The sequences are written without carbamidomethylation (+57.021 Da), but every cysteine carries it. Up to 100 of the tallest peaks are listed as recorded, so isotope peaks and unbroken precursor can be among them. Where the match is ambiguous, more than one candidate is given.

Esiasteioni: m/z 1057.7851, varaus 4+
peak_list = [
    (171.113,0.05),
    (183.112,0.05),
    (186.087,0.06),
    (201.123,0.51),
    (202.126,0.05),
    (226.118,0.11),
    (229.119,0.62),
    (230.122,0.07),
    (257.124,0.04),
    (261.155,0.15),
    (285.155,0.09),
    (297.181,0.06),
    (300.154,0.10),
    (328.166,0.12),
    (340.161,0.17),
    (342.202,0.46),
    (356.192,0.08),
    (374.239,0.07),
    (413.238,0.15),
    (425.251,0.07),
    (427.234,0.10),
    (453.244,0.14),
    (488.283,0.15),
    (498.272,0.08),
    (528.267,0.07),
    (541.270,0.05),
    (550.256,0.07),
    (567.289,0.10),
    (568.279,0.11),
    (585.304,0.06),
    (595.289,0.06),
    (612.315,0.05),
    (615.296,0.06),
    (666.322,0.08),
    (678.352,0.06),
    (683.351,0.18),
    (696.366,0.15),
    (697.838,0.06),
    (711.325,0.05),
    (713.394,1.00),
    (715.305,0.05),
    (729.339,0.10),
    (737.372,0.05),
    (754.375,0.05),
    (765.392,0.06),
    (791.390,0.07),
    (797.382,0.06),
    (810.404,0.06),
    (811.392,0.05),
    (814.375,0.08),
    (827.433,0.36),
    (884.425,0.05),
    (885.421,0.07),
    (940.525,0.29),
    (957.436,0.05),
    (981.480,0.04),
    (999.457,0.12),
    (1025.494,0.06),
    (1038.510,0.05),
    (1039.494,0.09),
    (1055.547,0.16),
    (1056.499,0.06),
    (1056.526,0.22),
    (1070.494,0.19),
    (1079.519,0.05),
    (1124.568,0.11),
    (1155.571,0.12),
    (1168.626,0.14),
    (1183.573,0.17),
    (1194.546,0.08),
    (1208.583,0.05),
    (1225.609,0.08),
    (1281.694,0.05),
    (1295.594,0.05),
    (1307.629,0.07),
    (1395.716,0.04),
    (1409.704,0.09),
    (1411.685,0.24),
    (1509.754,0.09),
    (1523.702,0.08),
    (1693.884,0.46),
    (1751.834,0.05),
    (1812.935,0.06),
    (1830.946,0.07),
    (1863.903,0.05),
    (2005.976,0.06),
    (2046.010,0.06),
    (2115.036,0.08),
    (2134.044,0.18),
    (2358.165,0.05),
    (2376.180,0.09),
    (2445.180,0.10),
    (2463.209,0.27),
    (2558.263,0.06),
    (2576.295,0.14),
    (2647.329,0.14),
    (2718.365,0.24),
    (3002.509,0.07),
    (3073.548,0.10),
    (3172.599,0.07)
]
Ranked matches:
1. DLIADSNPMVVANAVAALSEISESHPNSNLLDLNPQNINK, 99%
Modifications: none
Mass error: -0.1 ppm
Intensity explained: 70%
Cleavages seen: 27 of 39
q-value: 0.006
Fragment matches: 713.394 y6, 229.119 b2, 201.123 a2, 1693.884 y15, 342.202 b3, 827.433 y7, 940.525 y8, 2463.209 y22, 2718.365 y25, 1411.685 b14, 2134.044 y19, 340.161 internal NPQ, 1055.547 y9, 413.238 b4, 261.155 y2, 696.366 y6-NH3, 488.283 y4, 453.244 internal LNPQ, 2576.295 y23, 1168.626 y10, 2647.329 y24, 328.166 internal PMV, 1155.571 b11, 226.118 internal PQ, 729.339 b7, 300.154 internal IAD, 2445.180 y22-H2O, 567.289 internal PQNIN, 427.234 internal PMVV, 3073.548 y29, 285.155 internal VAN, 2376.180 y21, 498.272 internal PMVVA, 356.192 internal QNI, 1830.946 y16, 3172.599 y30, 230.122 b2+i, 374.239 y3, 3002.509 y28, 528.267 b5, 810.404 y7-NH3, 1812.935 y16-H2O, 186.087 internal AN, 615.296 b6, 2558.263 y23-H2O, 2358.165 y21-H2O, 711.325 b7-H2O, 171.113 internal VA, 957.436 b9, 612.315 internal PMVVAN, 202.126 a2+i, 257.124 internal ANA

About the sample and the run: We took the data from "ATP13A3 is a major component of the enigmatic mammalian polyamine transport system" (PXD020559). The specimen is from Cricetulus griseus. The study asks why mutant Chinese hamster ovary cells (CHO-MG) take up less polyamine and resist the polyamine synthesis inhibitor MGBG. Label-free membrane proteomics compared four biological replicates each of wild-type CHO and CHO-MG cells, alongside genome sequencing and knockdown or complementation of ATP13A3. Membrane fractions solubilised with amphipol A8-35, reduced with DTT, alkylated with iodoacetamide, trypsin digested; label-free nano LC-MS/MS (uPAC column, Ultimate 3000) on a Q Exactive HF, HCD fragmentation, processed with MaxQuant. Sample details: strain: CHO cells; material: cells; extract: membrane fraction. Digestion enzyme: trypsin. Mass spectrometer used: Q Exactive HF. Charge deconvolution was applied to those fragments whose charge was readable.